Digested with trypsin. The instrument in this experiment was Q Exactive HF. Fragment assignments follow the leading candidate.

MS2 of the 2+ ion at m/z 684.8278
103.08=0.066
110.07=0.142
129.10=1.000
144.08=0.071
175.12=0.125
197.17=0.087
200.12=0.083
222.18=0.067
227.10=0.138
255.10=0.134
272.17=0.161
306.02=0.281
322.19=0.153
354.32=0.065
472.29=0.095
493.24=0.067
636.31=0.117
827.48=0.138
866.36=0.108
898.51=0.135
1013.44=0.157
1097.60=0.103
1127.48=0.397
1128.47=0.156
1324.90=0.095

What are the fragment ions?
y1 at 175.12 | y2 at 322.19 | y5 at 636.31 | y7 at 866.36 | y8 at 1013.44 | y9 at 1127.48

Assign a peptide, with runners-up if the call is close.
1. KINFDDNAEFR (confidence 99%)

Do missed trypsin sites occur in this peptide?
1 missed, following K1.

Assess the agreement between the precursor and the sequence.
The error is -4.3 ppm, given a calculated m/z of 684.8308.

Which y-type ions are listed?
y1, y2, y5, y7, y8 and y9.